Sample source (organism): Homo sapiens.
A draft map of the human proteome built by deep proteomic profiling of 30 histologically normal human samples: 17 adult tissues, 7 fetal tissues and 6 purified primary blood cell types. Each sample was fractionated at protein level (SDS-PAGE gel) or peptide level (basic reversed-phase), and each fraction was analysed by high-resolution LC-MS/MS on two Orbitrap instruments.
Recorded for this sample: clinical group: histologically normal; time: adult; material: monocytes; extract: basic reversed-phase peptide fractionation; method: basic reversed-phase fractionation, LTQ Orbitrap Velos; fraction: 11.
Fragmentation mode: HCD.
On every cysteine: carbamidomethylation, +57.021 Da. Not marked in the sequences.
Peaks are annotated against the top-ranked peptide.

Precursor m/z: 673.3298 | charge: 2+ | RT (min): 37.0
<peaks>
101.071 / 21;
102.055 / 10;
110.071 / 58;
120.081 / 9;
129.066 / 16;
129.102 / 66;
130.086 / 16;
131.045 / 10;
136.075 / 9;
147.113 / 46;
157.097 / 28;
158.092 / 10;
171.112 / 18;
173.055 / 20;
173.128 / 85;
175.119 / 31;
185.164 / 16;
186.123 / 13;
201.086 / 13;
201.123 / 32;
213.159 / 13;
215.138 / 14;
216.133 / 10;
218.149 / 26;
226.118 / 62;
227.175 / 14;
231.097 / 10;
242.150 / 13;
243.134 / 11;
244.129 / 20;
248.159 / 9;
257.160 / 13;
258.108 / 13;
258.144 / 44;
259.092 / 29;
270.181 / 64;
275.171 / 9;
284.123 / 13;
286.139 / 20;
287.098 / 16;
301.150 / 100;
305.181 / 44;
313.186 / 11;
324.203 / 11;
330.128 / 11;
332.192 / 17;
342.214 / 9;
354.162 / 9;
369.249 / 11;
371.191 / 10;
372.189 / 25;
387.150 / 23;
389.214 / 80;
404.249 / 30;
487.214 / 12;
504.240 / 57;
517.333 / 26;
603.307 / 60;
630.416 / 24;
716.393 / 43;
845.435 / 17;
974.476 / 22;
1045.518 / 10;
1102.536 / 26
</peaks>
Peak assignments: {"147.113": "y1", "218.149": "y2", "332.192": "y3", "389.214": "y4", "504.240": "y5", "603.307": "y6", "716.393": "y7", "845.435": "y8", "974.476": "y9", "1045.518": "y10", "1102.536": "y11", "131.045": "b1", "244.129": "b2", "301.150": "b3", "372.189": "b4", "129.102": "y1-H2O", "130.086": "y1-NH3", "201.123": "y2-NH3", "487.214": "y5-NH3", "226.118": "b2-H2O", "216.133": "a2", "101.071": "internal-GA-CO", "129.066": "internal-GA", "171.112": "internal-IG", "173.055": "internal-DG", "185.164": "internal-IV-CO", "201.086": "internal-AE", "213.159": "internal-IV", "215.138": "internal-EI-CO", "231.097": "internal-EE-CO", "242.150": "internal-IGA", "243.134": "internal-EI", "258.108": "internal-GAE", "259.092": "internal-EE", "287.098": "internal-DGN", "330.128": "internal-AEE", "371.191": "internal-IGAE", "387.150": "internal-GAEE", "102.055": "immonium E"}
Candidate: (carb)-SIGAEEIVDGNAK
How sure: 99%
Mods: carbamylation on the N-terminus
Monoisotopic mass: 1344.6521 Da
Intensity explained: 63%
Protein match: Alpha-actinin-4 (ACTN4, O43707)
Position in protein: 128-140
Order taken from the database: none